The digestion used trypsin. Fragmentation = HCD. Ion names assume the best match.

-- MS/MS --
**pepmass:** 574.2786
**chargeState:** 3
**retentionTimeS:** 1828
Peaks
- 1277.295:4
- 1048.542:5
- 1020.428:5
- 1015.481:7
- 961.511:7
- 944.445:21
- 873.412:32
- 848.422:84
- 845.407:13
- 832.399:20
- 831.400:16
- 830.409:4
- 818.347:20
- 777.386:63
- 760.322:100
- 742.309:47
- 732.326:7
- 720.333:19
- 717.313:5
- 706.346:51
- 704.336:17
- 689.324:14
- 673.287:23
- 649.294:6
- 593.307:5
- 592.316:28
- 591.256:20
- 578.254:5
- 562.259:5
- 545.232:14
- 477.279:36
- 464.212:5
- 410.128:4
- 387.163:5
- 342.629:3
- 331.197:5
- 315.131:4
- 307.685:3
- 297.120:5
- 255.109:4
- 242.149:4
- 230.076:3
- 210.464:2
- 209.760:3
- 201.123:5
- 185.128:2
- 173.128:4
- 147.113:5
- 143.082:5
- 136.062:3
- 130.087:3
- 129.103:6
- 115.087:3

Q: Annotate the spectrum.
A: 147.113 (y1 +K); 477.279 (y4 +SSR); 706.346 (y6 +ND); 777.386 (y7 +A); 848.422 (y8 +A); 961.511 (y9 +L); 1048.542 (y10 +S); 387.163 (b3 +DRD); 545.232 (b5 +GT); 673.287 (b6 +Q); 760.322 (b7 +S); 873.412 (b8 +L); 944.445 (b9 +A); 1015.481 (b10 +A); 129.103 (y1-H2O); 130.087 (y1-NH3); 689.324 (y6-NH3); 830.409 (y8-H2O); 831.400 (y8-NH3); 255.109 (b2-NH3); 742.309 (b7-H2O); 464.212 (b9-NH3^2); 732.326 (a7); 845.407 (a8); 115.087 (AA-CO internal); 143.082 (AA internal); 173.128 (SL-CO internal); 185.128 (LA internal); 201.123 (SL internal); 230.076 (ND internal)

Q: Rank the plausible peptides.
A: DRDGTQSLAANDSSRK
Reliability: near certain, 99%

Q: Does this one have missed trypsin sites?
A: 2 missed: after R2 and R15.